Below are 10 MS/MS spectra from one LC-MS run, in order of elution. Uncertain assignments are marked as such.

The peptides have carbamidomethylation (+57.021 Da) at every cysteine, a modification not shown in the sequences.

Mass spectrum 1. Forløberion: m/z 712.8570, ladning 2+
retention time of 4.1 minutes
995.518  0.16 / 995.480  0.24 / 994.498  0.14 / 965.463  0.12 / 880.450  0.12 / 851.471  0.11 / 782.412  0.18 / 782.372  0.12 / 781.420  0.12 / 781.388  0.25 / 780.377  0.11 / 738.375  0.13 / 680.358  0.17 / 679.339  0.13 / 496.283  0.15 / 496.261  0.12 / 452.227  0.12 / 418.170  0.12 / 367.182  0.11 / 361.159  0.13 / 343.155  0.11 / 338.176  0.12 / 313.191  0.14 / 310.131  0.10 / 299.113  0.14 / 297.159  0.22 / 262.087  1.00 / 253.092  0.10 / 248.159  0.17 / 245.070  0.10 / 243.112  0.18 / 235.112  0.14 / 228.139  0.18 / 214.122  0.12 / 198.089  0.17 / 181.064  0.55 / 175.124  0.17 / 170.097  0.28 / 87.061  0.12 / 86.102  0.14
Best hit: NM[Oxidation]VVNINQTFTK, probability 0.99
Fragment assignments: y2 at 248.159, y4 at 496.283, y6 at 738.375, y7 at 851.471, b2 at 262.087, b3 at 361.159, b2-CH4SO at 198.089, b2-NH3 at 245.070, b3-CH4SO at 297.159, b3-H2O at 343.155, VVN internal at 313.191

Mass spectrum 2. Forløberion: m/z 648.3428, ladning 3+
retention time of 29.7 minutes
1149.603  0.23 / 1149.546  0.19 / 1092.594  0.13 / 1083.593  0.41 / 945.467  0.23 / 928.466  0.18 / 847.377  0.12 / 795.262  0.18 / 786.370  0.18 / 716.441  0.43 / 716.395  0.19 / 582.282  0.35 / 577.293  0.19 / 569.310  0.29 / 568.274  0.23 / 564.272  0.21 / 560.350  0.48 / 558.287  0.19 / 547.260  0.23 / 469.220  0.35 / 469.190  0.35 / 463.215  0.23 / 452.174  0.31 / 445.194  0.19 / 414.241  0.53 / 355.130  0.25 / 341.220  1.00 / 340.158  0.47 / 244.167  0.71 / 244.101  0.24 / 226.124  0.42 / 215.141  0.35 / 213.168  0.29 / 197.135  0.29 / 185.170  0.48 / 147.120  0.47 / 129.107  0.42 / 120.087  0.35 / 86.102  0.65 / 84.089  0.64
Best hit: VPQNEIIGFNDGVKGEVK, probability 0.90
Fragment assignments: y1 at 147.120, y5 at 560.350, y7 at 716.441, y10 at 1092.594, y11 at 1149.603, b2 at 197.135, b5 at 568.274, y1-H2O at 129.107, y4-H2O at 414.241, y9-NH3 at 928.466

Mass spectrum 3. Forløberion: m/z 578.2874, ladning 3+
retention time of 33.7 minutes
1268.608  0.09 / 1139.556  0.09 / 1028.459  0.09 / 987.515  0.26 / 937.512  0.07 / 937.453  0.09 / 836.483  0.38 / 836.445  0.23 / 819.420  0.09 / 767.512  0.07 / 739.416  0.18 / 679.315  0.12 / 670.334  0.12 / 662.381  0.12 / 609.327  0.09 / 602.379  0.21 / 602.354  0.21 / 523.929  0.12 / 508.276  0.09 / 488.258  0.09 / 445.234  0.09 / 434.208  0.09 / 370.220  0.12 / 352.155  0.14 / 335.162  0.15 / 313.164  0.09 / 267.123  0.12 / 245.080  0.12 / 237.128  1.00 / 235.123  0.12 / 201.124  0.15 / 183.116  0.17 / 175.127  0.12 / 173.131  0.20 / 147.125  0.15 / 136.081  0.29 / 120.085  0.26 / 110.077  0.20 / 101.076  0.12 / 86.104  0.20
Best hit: TYSLEDSTPHGSLLGR, probability 0.90
Fragment assignments: y6 at 602.354, y7 at 739.416, y7 2+ at 370.220, y8 at 836.483, y9 at 937.512, y11 at 1139.556, y12 at 1268.608, b3 at 352.155, y8-NH3 at 819.420, a2 at 237.128

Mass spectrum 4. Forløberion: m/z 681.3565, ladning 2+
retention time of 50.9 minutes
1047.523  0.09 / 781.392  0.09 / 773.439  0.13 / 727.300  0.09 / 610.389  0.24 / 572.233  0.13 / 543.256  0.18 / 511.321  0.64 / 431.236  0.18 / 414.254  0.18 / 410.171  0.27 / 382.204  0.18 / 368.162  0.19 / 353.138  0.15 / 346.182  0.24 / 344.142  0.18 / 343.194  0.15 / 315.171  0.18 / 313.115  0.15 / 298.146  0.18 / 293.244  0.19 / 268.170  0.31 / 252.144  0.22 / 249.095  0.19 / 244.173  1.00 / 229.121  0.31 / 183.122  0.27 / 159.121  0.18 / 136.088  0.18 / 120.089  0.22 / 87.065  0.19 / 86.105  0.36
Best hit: LDNVM[Oxidation]YVPGLPK, probability 0.90
Fragment assignments: y2 at 244.173, y4 at 414.254, y5 at 511.321, y6 at 610.389, y7 at 773.439, b2 at 229.121, b5-NH3 at 572.233, a3 at 315.171, VM[Oxidation]Y internal at 410.171

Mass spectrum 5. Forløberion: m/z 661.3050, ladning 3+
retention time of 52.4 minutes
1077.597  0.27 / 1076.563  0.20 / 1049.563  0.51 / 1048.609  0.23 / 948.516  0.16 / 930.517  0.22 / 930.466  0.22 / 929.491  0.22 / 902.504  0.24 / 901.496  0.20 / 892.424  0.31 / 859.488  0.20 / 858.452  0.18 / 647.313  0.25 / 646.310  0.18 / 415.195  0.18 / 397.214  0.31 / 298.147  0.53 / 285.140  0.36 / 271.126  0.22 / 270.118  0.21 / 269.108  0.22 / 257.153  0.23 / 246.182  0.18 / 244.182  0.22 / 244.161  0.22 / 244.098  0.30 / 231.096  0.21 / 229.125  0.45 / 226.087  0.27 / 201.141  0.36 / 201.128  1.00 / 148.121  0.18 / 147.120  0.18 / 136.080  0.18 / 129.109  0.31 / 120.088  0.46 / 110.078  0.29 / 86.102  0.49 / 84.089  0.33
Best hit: DLENLTEGAM[Oxidation]PNHFYSK, probability 0.60
Fragment assignments: y3 at 397.214, y7 at 892.424, b2 at 229.125, a2 at 201.128

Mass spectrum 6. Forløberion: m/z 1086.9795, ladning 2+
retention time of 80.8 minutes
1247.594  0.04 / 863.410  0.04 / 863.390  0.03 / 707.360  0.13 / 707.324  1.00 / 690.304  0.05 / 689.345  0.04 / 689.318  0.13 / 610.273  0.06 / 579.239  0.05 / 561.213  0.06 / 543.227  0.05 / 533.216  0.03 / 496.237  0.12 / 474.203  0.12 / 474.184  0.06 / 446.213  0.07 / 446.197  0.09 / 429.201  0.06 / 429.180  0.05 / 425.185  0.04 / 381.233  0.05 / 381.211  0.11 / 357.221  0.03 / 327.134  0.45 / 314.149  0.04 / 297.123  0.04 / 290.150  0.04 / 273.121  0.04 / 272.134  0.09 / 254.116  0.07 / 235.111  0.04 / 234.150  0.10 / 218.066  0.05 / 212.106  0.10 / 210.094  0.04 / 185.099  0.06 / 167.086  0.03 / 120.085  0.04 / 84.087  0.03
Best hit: AGSGCTTFGSPSSLGVPNDFSK, probability 0.90
Fragment assignments: y2 at 234.150, y3 at 381.211, y4 at 496.237, y5 at 610.273, y6 at 707.324, y8 at 863.410, y12 at 1247.594, b4 at 273.121, y6-H2O at 689.318, y6-NH3 at 690.304

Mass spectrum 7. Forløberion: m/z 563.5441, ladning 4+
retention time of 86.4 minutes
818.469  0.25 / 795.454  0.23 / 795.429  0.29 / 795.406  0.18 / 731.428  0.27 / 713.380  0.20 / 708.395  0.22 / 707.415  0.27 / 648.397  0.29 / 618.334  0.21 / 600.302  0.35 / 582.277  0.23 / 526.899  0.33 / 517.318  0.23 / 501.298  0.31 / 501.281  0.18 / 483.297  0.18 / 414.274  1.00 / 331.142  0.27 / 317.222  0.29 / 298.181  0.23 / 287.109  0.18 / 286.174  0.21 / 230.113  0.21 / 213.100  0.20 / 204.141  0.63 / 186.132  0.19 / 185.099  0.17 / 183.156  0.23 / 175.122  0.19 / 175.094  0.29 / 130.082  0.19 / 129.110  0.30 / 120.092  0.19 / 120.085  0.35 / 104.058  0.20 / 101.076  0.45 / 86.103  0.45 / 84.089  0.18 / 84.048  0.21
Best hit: DGKPTTITGAETNFSLTQTLR, probability 0.90
Fragment assignments: y1 at 175.122, y4 at 517.318, y5 at 618.334, y6 at 731.428, y7 at 818.469, b6 at 600.302, b7 at 713.380, b6-H2O at 582.277, imm. R at 129.110
Likely co-fragmented peptide: MAQFFSPLGK (2+, m/z 563.29): y3 at 317.222, b3 at 331.142, y4 at 414.274, y5 at 501.298, y7 at 795.429

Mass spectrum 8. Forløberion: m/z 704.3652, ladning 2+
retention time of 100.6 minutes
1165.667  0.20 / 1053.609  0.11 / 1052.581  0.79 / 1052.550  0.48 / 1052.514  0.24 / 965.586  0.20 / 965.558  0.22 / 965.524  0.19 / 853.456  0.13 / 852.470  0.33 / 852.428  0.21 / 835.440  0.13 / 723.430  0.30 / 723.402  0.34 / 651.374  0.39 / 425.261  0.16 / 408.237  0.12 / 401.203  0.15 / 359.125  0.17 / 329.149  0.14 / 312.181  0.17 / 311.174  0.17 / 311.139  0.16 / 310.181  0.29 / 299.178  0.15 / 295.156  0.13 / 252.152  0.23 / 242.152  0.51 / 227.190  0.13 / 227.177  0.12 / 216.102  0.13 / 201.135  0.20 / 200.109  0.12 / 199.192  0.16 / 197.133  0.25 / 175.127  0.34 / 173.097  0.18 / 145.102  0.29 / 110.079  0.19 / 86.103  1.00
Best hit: TADNEIILLDYK, probability 0.90
Fragment assignments: y2 at 310.181, y5 at 651.374, b2 at 173.097, b8-H2O at 852.428, b8-NH3 at 853.456, b9-H2O at 965.524, a2 at 145.102

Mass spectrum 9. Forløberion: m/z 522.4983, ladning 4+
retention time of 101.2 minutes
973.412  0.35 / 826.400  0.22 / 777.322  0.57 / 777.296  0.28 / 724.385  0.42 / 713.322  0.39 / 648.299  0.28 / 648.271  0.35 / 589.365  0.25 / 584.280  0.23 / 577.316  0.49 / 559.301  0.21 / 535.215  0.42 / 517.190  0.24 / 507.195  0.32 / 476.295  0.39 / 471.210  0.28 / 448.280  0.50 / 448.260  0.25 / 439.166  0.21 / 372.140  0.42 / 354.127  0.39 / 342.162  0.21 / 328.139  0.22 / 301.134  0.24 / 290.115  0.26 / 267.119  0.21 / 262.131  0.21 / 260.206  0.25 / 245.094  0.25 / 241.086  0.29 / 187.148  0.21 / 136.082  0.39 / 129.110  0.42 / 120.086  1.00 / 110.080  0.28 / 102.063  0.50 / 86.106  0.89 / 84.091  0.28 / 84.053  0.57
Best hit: M[Oxidation]SHYIELTEENFESTIK, probability 0.99
Fragment assignments: y2 at 260.206, y4 at 448.280, y5 at 577.316, y6 at 724.385, b3 at 372.140, b4 at 535.215, b5 at 648.271, b6 at 777.322, y5-H2O at 559.301, b3-H2O at 354.127, b4-H2O at 517.190, b5-CH4SO at 584.280, b6-CH4SO at 713.322, b8-H2O at 973.412

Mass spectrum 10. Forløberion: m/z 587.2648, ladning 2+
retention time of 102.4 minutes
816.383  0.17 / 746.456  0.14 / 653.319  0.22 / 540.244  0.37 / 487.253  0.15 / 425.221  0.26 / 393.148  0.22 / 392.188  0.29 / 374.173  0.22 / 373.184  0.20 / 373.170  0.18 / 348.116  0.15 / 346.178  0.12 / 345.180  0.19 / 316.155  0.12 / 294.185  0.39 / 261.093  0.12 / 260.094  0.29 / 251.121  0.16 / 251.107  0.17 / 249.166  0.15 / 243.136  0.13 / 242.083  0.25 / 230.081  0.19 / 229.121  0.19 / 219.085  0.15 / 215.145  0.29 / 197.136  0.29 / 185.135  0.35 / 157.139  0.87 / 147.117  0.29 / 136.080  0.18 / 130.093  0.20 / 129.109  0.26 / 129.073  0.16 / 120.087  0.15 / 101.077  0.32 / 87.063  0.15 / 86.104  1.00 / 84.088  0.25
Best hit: GANDYIDMFK, probability 0.99
Fragment assignments: y1 at 147.117, y2 at 294.185, y3 at 425.221, y4 at 540.244, y5 at 653.319, y6 at 816.383

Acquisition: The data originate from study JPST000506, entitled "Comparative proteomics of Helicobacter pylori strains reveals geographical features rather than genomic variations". Conditions of this sample: organism: Helicobacter pylori. Proteolysis: trypsin.